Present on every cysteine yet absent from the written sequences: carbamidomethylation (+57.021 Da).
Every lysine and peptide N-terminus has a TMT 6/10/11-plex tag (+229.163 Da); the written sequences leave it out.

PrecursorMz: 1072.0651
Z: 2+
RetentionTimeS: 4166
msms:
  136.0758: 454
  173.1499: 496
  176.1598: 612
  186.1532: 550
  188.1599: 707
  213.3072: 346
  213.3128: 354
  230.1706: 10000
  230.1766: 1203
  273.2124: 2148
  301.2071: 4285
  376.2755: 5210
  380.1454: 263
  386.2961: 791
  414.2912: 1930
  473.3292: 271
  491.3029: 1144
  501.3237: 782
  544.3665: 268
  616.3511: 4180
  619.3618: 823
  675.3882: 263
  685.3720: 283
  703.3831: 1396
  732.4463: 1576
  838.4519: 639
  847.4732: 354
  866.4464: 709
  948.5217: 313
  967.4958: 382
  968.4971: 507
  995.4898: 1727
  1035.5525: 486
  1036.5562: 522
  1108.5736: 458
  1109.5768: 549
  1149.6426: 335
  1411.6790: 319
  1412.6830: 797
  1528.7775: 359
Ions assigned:
376.28,y1 +K
491.30,y2 +D
619.36,y3 +Q
732.45,y4 +L
847.47,y5 +D
948.52,y6 +T
1035.55,y7 +S
301.21,b1 +A
414.29,b2 +L
501.32,b3 +S
616.35,b4 +D
703.38,b5 +S
866.45,b6 +Y
995.49,b7 +E
1108.57,b8 +L
1411.68,b11 +STD
685.37,b5-H2O
273.21,a1
386.30,a2
473.33,a3
675.39,a5
838.45,a6
967.50,a7
380.15,SYE internal
136.08,imm Y
230.17,cleaved tag
1036.56,y7 isotope
1109.58,b8 isotope
Interpretation: ALSDSYELSTDLQDK
Confidence in the match: firm
Modifications: only the fixed ones | Chemical formula: C87[13C]8H153N19[15N]2O34 | Intensity explained: 87% | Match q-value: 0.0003 | Neutral mass: 2142.116 Da

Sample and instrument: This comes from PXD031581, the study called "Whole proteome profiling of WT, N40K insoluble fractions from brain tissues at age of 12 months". This one is from Mus musculus. Recorded for this sample: run type: fraction series; material: hippocampus; time: 12 months of age; extract: RIPA-insoluble fraction (8 M urea, 2% SDS); tmt mix: wild type and N40K transgenic; fraction: 34. Enzyme: trypsin. The spectra come from Q Exactive HF, and fragmentation was by HCD.